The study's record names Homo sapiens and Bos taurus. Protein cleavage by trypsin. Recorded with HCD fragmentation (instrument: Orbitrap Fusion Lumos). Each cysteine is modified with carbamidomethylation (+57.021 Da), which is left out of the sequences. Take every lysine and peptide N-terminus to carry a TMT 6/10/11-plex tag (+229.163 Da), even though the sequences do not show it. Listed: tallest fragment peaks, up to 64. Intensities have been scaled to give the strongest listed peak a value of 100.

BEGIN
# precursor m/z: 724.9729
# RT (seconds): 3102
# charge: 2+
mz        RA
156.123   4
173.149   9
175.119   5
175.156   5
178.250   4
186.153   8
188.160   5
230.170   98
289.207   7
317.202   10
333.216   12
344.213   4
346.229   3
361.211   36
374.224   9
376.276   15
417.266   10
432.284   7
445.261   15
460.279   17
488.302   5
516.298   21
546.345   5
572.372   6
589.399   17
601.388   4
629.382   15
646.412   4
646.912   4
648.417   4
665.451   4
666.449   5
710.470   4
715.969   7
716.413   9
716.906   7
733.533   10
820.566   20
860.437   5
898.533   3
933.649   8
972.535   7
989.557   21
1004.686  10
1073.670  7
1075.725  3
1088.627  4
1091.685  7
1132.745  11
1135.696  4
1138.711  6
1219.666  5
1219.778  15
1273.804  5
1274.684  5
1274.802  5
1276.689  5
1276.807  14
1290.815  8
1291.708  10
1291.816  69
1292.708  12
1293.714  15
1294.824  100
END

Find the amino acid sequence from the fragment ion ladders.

The precursor ion at m/z 724.9729 carries charge 2+, so its neutral mass is 1447.931 Da.

y series, C-terminal end first, starting from the mass of water plus a proton (19.018):
y1 376.276: +357.258 = K(+229.16)
y2 733.533: +357.257 = K(+229.16)
y3 820.566: +87.033 = S
y4 933.649: +113.083 = L/I
y5 1004.686: +71.037 = A
y6 1075.725: +71.039 = A
y7 1132.745: +57.020 = G
Going from the last y ion to the whole peptide (MH+): 316.19 = S with the terminal +229.16

With a proton (1.007) as the starting point, the b ladder from the N-terminus reads:
b1 317.202: +316.195 = S with the terminal +229.16
b2 374.224: +57.022 = G
b3 445.261: +71.037 = A
b4 516.298: +71.037 = A
b5 629.382: +113.084 = L/I
b6 716.413: +87.031 = S
b7 1073.670: +357.257 = K(+229.16)
From: last b ion; to: whole peptide (MH+ - H2O); difference: 357.26 = K(+229.16)

The matching sequence is SGAALSKK, which has a calculated mass of 1447.933 Da. These steps cannot tell L from I.

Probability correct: 99%
Identified fragments:
  230.170 cleaved tag
  516.298 b4+
  820.566 y3+
  376.276 y1+
  629.382 b5+
  445.261 b3+
  1132.745 y7+
  733.533 y2+
  1004.686 y5+
  317.202 b1+
  417.266 a3+
  716.413 b6+
  374.224 b2+
  933.649 y4+
  1073.670 b7+
  715.969 parent-H2O++
  289.207 a1+
  488.302 a4+
  601.388 a5+
  346.229 a2+
  1075.725 y6+